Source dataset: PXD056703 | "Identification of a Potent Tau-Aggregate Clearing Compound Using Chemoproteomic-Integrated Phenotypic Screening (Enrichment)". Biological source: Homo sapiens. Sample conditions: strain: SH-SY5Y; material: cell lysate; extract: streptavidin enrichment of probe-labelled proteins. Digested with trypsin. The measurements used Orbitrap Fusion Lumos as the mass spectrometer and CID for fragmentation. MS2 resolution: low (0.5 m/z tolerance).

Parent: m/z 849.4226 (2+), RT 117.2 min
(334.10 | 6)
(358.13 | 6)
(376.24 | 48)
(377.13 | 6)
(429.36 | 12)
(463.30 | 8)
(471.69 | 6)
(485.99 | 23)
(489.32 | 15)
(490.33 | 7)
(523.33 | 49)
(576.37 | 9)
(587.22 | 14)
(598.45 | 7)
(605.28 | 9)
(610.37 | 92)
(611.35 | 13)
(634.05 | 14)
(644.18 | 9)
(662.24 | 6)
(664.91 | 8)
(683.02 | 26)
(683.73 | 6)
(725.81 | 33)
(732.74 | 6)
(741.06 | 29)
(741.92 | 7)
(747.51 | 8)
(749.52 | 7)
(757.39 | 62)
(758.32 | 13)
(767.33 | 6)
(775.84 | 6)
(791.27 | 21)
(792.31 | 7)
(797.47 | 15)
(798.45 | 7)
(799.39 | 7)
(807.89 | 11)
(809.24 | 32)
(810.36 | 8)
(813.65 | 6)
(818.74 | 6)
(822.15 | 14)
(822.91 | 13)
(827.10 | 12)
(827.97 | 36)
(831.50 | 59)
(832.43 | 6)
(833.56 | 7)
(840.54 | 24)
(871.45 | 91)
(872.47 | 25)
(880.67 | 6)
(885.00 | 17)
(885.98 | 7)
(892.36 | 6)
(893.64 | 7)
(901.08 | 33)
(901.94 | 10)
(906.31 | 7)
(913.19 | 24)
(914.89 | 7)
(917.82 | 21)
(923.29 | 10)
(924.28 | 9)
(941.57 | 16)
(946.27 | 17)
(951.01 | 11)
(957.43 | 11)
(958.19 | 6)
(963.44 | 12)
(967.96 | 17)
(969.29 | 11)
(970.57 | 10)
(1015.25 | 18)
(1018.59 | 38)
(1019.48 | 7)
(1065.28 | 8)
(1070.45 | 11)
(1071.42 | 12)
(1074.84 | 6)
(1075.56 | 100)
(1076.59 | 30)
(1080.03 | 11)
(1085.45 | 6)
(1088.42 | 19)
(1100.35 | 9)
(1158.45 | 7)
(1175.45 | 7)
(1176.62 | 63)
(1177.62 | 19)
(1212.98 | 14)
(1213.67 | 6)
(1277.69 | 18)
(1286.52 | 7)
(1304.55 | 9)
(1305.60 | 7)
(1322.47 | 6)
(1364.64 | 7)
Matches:
1) FGESTTGFNFSFK[+229.1629] - very strong
Monoisotopic mass: 1696.8300 Da
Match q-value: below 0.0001
Protein match: E3 SUMO-protein ligase RanBP2 (RANBP2, P49792)
Assignments:
b3 334.10
y1 376.24
y1 M+1 377.13
y2 523.33
b6-H2O 605.28
y3 610.37
y3 M+1 611.35
b7-H2O 662.24
y10(2+) 683.02
y11(2+) 747.51
y4 757.39
y4 M+1 758.32
y12(2+) 775.84
b8-H2O 809.24
b8-H2O M+1 810.36
parent-H2O(2+) 840.54
y5 871.45
y5 M+1 872.47
b9-H2O 923.29
y6 1018.59
y6 M+1 1019.48
b10-H2O 1070.45
b10-NH3 1071.42
y7 1075.56
y7 M+1 1076.59
b10 1088.42
b11-NH3 1158.45
b11 1175.45
y8 1176.62
y8 M+1 1177.62
y9 1277.69
b12-H2O 1304.55
b12 1322.47
y10 1364.64